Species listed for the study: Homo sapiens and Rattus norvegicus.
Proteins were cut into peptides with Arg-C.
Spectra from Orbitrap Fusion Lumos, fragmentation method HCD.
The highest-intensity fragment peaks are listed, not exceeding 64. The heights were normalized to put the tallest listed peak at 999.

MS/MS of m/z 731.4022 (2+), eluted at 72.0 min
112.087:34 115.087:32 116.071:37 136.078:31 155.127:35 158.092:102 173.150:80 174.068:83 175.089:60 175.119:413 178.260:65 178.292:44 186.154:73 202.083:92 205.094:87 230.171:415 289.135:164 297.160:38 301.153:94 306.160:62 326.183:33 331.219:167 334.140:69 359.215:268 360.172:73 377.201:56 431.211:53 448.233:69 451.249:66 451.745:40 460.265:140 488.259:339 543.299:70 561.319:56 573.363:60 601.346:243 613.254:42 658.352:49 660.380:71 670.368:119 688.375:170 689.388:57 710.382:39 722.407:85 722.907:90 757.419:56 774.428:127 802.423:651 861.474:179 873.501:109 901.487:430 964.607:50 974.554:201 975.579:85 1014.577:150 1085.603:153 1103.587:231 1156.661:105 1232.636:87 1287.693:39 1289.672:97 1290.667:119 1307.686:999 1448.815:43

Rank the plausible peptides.
1. (tmt)-EELSNVLAAMR - 0.99

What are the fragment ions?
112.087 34 imm(R-NH3)
115.087 32 ?
116.071 37 ?
136.078 31 ?
155.127 35 ?
158.092 102 y1-NH3
173.150 80 ?
174.068 83 ?
175.089 60 ?
175.119 413 y1
178.260 65 ?
178.292 44 ?
186.154 73 ?
202.083 92 int SN
205.094 87 ?
230.171 415 tag ion
289.135 164 y2-NH3
297.160 38 ?
301.153 94 int SNV
306.160 62 y2
326.183 33 ?
331.219 167 a1
334.140 69 ?
359.215 268 b1
360.172 73 y3-NH3
377.201 56 y3
431.211 53 y4-NH3
448.233 69 y4
451.249 66 ?
451.745 40 ?
460.265 140 a2
488.259 339 b2
543.299 70 y10-H2O(2+)
561.319 56 y5
573.363 60 ?
601.346 243 b3
613.254 42 ?
658.352 49 ?
660.380 71 y6
670.368 119 b4-H2O
688.375 170 b4
689.388 57 ?
710.382 39 ?
722.407 85 parent-H2O(2+)
722.907 90 parent-H2O(2+) M+1
757.419 56 y7-NH3
774.428 127 y7
802.423 651 b5
861.474 179 y8
873.501 109 ?
901.487 430 b6
964.607 50 ?
974.554 201 y9
975.579 85 ?
1014.577 150 b7
1085.603 153 b8
1103.587 231 y10
1156.661 105 b9
1232.636 87 ?
1287.693 39 b10
1289.672 97 ?
1290.667 119 ?
1307.686 999 ?
1448.815 43 ?

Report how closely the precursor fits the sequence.
A theoretical m/z of 731.4003 puts the error at +2.6 ppm.

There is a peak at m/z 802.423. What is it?
The peak at m/z 802.423 is the ion b5, which here means the first 5 residues (EELSN), charge 1+.

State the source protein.
Large ribosomal subunit protein eL36 (RPL36, Q9Y3U8, Homo sapiens), residues 88 to 98; number of other genes with the same peptide: 7.